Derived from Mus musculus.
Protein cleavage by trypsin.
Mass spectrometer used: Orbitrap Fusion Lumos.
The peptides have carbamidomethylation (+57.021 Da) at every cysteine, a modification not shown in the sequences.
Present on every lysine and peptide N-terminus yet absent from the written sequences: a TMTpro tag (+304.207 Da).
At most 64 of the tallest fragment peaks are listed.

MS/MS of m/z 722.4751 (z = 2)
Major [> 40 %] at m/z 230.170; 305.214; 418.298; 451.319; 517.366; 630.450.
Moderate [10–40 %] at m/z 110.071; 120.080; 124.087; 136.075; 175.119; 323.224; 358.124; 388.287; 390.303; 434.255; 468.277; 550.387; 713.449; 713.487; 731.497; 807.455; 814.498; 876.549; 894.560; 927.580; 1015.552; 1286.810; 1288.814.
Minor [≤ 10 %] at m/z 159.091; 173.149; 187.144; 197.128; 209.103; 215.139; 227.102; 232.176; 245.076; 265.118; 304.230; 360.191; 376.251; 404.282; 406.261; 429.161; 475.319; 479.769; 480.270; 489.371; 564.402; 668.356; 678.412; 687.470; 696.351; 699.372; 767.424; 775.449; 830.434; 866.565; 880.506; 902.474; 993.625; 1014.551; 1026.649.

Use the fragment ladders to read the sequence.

Precursor neutral mass is 1442.936 Da (m/z 722.4751, charge state 2+).

y series, read from the C-terminus, starting from water plus a proton (19.018):
y1 451.319: +432.301 = K(+304.21)
y2 550.387: +99.068 = V
y3 713.449: +163.062 = Y
y4 814.498: +101.049 = T
y5 927.580: +113.082 = L/I
y6 1026.649: +99.069 = V
Difference between MH+ and the last y ion: 417.29 = L/I with the terminal +304.21

b series, read from the N-terminus, starting from a proton (1.007):
b1 418.298: +417.291 = L/I with the terminal +304.21
b2 517.366: +99.068 = V
b3 630.450: +113.084 = L/I
b4 731.497: +101.047 = T
b5 894.560: +163.063 = Y
b6 993.625: +99.065 = V
End of the b ladder to MH+ - H2O: 432.31 = K(+304.21)

The peptide LVLTYVK is the match, with a theoretical mass of 1442.936 Da. Telling L from I takes more than these masses.

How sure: 99%
Peak assignments: 418.298: b1; 451.319: y1; 517.366: b2; 305.214: cleaved tag; 630.450: b3; 390.303: a1; 731.497: b4; 550.387: y2; 814.498: y4; 136.075: Imm-Y; 713.449: y3; 927.580: y5; 713.487: b4-18; 894.560: b5; 876.549: b5-18; 1026.649: y6; 489.371: a2; 993.625: b6; 187.144: int(LT-28); 866.565: a5; 197.128: int(LT-18); 215.139: int(LT); 265.118: int(TY)